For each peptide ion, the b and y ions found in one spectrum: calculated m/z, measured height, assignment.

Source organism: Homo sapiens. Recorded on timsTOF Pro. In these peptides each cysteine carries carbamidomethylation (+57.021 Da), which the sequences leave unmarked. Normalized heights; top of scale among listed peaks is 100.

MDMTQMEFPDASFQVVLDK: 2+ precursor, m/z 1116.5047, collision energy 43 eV
Mz: 375.224 relInt: 48 ion: y3
Mz: 378.115 relInt: 74 ion: b3
Mz: 474.292 relInt: 40 ion: y4
Mz: 479.163 relInt: 52 ion: b4
Mz: 573.361 relInt: 37 ion: y5
Mz: 607.221 relInt: 15 ion: b5
Mz: 701.419 relInt: 40 ion: y6
Mz: 738.262 relInt: 32 ion: b6
Mz: 848.488 relInt: 51 ion: y7
Mz: 867.305 relInt: 46 ion: b7
Mz: 935.520 relInt: 43 ion: y8
Mz: 1006.557 relInt: 41 ion: y9
Mz: 1014.373 relInt: 38 ion: b8
Mz: 1111.426 relInt: 6 ion: b9
Mz: 1218.636 relInt: 28 ion: y11
Mz: 1365.705 relInt: 100 ion: y12
Mz: 1494.747 relInt: 46 ion: y13

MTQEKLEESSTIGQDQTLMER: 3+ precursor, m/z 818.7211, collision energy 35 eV
Mz: 389.200 relInt: 16 ion: y6++
Mz: 435.202 relInt: 56 ion: y3
Mz: 510.743 relInt: 75 ion: y8++
Mz: 538.750 relInt: 46 ion: b9++
Mz: 539.253 relInt: 80 ion: y9++
Mz: 548.286 relInt: 10 ion: y4
Mz: 595.795 relInt: 79 ion: y10++
Mz: 632.790 relInt: 100 ion: b11++
Mz: 649.334 relInt: 77 ion: y5
Mz: 689.332 relInt: 9 ion: b12++
Mz: 717.843 relInt: 64 ion: b13++
Mz: 777.392 relInt: 61 ion: y6
Mz: 860.418 relInt: 76 ion: b7
Mz: 892.419 relInt: 85 ion: y7
Mz: 989.461 relInt: 42 ion: b8
Mz: 1020.478 relInt: 52 ion: y8
Mz: 1077.499 relInt: 38 ion: y9
Mz: 1111.534 relInt: 77 ion: y19++
Mz: 1163.525 relInt: 44 ion: b10
Mz: 1190.583 relInt: 17 ion: y10
Mz: 1264.573 relInt: 35 ion: b11

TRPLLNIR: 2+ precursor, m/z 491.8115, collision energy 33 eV
Mz: 258.156 relInt: 64 ion: b2
Mz: 402.246 relInt: 100 ion: y3
Mz: 468.293 relInt: 47 ion: b4
Mz: 515.330 relInt: 33 ion: y4
Mz: 628.414 relInt: 42 ion: y5
Mz: 695.420 relInt: 92 ion: b6
Mz: 725.467 relInt: 51 ion: y6
Mz: 808.504 relInt: 50 ion: b7

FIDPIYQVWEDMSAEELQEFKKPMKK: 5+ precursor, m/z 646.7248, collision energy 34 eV
Mz: 376.187 relInt: 73 ion: b3
Mz: 453.783 relInt: 67 ion: y7++
Mz: 473.239 relInt: 100 ion: b4
Mz: 503.301 relInt: 61 ion: y4
Mz: 631.396 relInt: 54 ion: y5
Mz: 703.397 relInt: 54 ion: y11++
Mz: 767.919 relInt: 86 ion: y12++
Mz: 877.445 relInt: 37 ion: b7
Mz: 969.987 relInt: 64 ion: y16++
Mz: 976.514 relInt: 42 ion: b8
Mz: 1035.602 relInt: 26 ion: y8
Mz: 1127.548 relInt: 79 ion: y18++
Mz: 1163.661 relInt: 33 ion: y9
Mz: 1276.745 relInt: 79 ion: y10